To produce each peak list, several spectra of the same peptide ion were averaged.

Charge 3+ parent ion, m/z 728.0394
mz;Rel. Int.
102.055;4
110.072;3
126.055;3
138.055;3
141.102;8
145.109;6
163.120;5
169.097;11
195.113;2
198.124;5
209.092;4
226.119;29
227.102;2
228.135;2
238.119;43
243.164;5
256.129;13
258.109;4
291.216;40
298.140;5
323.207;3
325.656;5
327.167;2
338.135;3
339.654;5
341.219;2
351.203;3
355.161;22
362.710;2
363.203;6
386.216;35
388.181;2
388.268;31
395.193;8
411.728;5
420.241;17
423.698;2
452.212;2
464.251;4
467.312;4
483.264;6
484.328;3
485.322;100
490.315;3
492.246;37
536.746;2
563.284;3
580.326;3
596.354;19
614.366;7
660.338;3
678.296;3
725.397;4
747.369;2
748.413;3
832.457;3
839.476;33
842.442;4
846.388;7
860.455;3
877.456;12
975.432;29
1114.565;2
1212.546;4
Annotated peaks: 291.216 (y1), 388.268 (y2), 485.322 (y3), 243.164 (y3++), 614.366 (y4), 839.476 (y6), 420.241 (y6++), 678.296 (b5), 846.388 (b7), 975.432 (b8), 467.312 (y3-H2O), 596.354 (y4-H2O), 725.397 (y5-NH3), 362.710 (y5-H2O++), 363.203 (y5-NH3++), 411.728 (y6-NH3++), 386.216 (b3-H3PO4), 483.264 (b4-H3PO4), 580.326 (b5-H3PO4), 748.413 (b7-H3PO4), 877.456 (b8-H3PO4), 1212.546 (b11-H2O), 141.102 (internal-PA-CO), 169.097 (internal-PA), 195.113 (internal-PP), 198.124 (internal-PQ-CO), 209.092 (internal-EP-H2O), 226.119 (internal-PQ), 227.102 (internal-EP), 238.119 (internal-PAS-H2O), 256.129 (internal-PAS), 258.109 (internal-QE), 298.140 (internal-PAE), 355.161 (internal-PQE), 395.193 (internal-PPAE), 452.212 (internal-PQEP), 492.246 (internal-PPPAE), 563.284 (internal-PPAEPA), 102.055 (imm E), 145.109 (whole tag)
Peptide: (itraq4)-SAT(ph)PPPAEPASLPQEPPK(itraq4) (good, 95%)
Modifications: an iTRAQ 4-plex tag on the N-terminus, phosphorylation on T3 and an iTRAQ 4-plex tag on K18
Share of listed intensity explained: 89%
Protein match: Ras GTPase-activating protein-binding protein 2 (G3bp2, P97379)
Taxon: Mus musculus

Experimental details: The origin of the sample is Mus musculus. Ion dissociation was performed by HCD.